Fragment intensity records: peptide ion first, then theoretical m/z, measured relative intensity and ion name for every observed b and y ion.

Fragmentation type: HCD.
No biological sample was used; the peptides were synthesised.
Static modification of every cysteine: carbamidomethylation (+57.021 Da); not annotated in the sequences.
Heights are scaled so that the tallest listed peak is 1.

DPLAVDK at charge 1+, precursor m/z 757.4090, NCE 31
147.113 0.070 y1
213.087 0.110 b2
262.140 0.200 y2
326.171 0.520 b3
361.208 0.310 y3
397.208 1.000 b4
432.245 0.330 y4
496.277 0.360 b5
545.329 0.110 y5
611.304 0.080 b6
642.382 0.910 y6

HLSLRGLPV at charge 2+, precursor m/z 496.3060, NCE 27
215.139 0.380 y2
251.150 0.570 b2
338.182 0.030 b3
389.240 0.160 b7²⁺
437.767 0.100 b8²⁺
541.346 0.020 y5
607.367 0.010 b5
654.430 0.060 y6
741.462 1.000 y7
777.473 0.290 b7
854.546 0.440 y8

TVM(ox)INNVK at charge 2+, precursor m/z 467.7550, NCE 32
147.113 0.110 y1
201.123 0.320 b2
246.181 0.050 y2
348.159 0.110 b3
360.224 0.120 y3
367.697 0.070 y6²⁺
417.231 0.070 y7²⁺
474.267 0.340 y4
587.351 0.380 y5
734.387 1.000 y6
833.455 0.040 y7

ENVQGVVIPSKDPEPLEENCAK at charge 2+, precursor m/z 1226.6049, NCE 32
218.150 0.030 y2
244.093 0.210 b2
343.161 0.160 b3
378.181 0.100 y3
471.220 0.070 b4
492.223 0.190 y4
528.241 0.180 b5
621.266 0.130 y5
627.310 0.370 b6
682.364 0.020 b13²⁺
726.378 0.290 b7
750.309 0.130 y6
807.377 0.140 y14²⁺
839.462 0.120 b8
863.393 0.030 y7
863.919 0.050 y15²⁺
913.454 0.020 y16²⁺
960.445 0.560 y8
962.988 0.020 y17²⁺
991.499 0.040 y18²⁺
1038.018 0.010 b19²⁺
1055.528 0.030 y19²⁺
1089.488 0.020 y9
1105.062 0.020 y20²⁺
1162.083 0.010 y21²⁺
1186.541 0.940 y10
1266.669 0.140 b12
1301.568 0.150 y11
1429.663 0.030 y12
1492.764 0.070 b14
1516.695 0.040 y13
1613.748 1.000 y14
1726.832 0.160 y15
1825.900 0.100 y16
1831.944 0.010 b17
1924.969 0.010 y17
1981.990 0.030 y18

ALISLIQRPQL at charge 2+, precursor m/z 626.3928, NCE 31
132.102 0.210 y1
185.128 0.590 b2
298.213 0.180 b3
357.213 0.140 y3
385.245 0.210 b4
498.329 0.100 b5
513.314 0.220 y4
641.373 0.570 y5
754.457 0.680 y6
867.541 0.290 y7
895.572 0.110 b8
954.573 1.000 y8
1067.657 0.200 y9

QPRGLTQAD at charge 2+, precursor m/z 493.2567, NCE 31
134.045 0.720 y1
205.082 0.780 y2
333.140 0.130 y3
382.220 1.000 b3
426.738 0.170 b8²⁺
552.325 0.160 b5
653.373 0.530 b6
781.432 0.610 b7
857.448 0.090 y8

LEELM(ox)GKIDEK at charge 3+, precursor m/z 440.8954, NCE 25
147.113 0.090 y1
243.134 0.410 b2
276.155 0.490 y2
345.195 0.010 y6²⁺
372.177 0.040 b3
391.182 0.050 y3
409.210 0.010 b7²⁺
418.713 0.090 y7²⁺
475.255 0.240 y8²⁺
485.261 0.020 b4
504.266 0.060 y4
523.265 0.080 b9²⁺
539.776 0.800 y9²⁺
604.297 1.000 y10²⁺
689.383 0.130 y6
817.412 0.020 b7
836.418 0.080 y7
949.502 0.030 y8